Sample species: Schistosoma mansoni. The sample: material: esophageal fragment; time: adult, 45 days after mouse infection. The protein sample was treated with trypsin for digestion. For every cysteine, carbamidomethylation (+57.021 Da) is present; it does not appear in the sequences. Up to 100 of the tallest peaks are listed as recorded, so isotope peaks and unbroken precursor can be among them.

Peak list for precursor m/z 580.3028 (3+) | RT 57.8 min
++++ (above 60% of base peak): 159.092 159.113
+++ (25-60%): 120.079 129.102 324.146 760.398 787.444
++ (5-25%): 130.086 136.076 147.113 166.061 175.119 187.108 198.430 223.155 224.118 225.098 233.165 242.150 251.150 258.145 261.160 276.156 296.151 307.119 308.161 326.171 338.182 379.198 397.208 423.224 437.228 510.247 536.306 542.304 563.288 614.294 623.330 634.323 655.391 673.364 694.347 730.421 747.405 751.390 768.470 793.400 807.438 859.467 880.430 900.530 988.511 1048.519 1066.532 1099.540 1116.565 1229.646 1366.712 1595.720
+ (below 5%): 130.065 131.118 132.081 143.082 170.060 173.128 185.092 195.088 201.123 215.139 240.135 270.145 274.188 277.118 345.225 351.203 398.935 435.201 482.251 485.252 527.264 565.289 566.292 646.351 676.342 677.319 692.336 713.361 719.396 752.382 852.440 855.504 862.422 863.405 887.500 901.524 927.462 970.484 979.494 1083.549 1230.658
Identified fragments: y1+ (147.113), y2+ (276.156), y3+ (423.224), y4+ (536.306), y5+ (673.364), y6+ (760.398), y7+ (859.467), y8+ (988.511), y9+ (1116.565), y10+ (1229.646), y11+ (1366.712), b2+ (187.108), b4+ (510.247), b5+ (623.330), b6+ (751.390), b7+ (880.430), b8+ (979.494), b9+ (1066.532), y1-H2O+ (129.102), y1-NH3+ (130.086), y2-H2O+ (258.145), y9-NH3+ (1099.540), b7-H2O+ (862.422), b7-NH3+ (863.405), b9-H2O+ (1048.519), a2+ (159.113), a4+ (482.251), a7+ (852.440), internal HL-CO (223.155), internal SH (225.098), internal LQ (242.150), internal HL (251.150), internal FE (277.118), internal WH-CO (296.151), internal WH (324.146), internal SHL (338.182), internal WHL (437.228), internal SHLF (485.252), internal HLFE (527.264), internal WHLQ (565.289), F immonium (120.079), W immonium (159.092), internal WHLQ isotope (566.292), y10+ isotope (1230.658)
Peptide call: SVWHLQEVSHLFEK 99%
Modifications: none
Matched intensity: 65%
Taxon: Schistosoma mansoni
Precursor neutral mass: 1737.887 Da
Probable second peptide in the scan: FLIGGGTGLIGR [z=2] - y1+ (175.119), b2+ (261.160), y3+ (345.225), b7+ (646.351), y8+ (730.421), y9+ (787.444), y10+ (900.530)